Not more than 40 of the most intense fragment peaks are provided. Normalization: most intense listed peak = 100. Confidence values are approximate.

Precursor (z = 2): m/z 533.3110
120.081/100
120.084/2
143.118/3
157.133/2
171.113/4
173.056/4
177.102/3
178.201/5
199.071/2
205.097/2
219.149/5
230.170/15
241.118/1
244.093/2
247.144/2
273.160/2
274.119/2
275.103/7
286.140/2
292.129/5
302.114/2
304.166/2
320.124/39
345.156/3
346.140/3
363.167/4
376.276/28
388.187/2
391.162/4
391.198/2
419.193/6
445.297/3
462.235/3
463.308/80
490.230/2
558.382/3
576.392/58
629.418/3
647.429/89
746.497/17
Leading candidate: DGFVALSK(+229.16) - confident
Mods: a TMT 6/10/11-plex tag on K8
Molecular formula: C46[13C]4H81N10[15N]O14
Monoisotopic mass: 1064.6069 Da
Error: +0.5 ppm
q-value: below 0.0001
Source protein: ATP-dependent RNA helicase DDX1 (Ddx1, Q91VR5)
Protein's organism: Mus musculus
Observed mass: 1064.607 Da
Stretches of unproven order: D1-G2
Fragment ions:
| m/z | ion |
|---|---|
| 376.276 | y1 |
| 463.308 | y2 |
| 576.392 | y3 |
| 647.429 | y4 |
| 746.497 | y5 |
| 173.056 | b2 |
| 320.124 | b3 |
| 419.193 | b4 |
| 490.230 | b5 |
| 445.297 | y2-H2O |
| 558.382 | y3-H2O |
| 629.418 | y4-H2O |
| 302.114 | b3-H2O |
| 292.129 | a3 |
| 391.198 | a4 |
| 462.235 | a5 |
| 143.118 | VA-CO internal |
| 171.113 | VA internal |
| 177.102 | GF-CO internal |
| 205.097 | GF internal |
| 219.149 | FV-CO internal |
| 247.144 | FV internal |
| 304.166 | GFV internal |
| 120.081 | immonium F |
| 230.170 | intact tag |

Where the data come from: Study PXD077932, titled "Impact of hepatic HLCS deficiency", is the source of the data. The biological material was derived from Mus musculus. Sample details: run type: fraction series; material: liver; genotype: Hlcs floxed; time: 24 h fasted; tmt mix: eGFP-injected control and iCre-injected Hlcs liver knockout; fraction: 15. Peptides were produced with trypsin as the protease. Instrument = Orbitrap Fusion Lumos; fragmentation = HCD.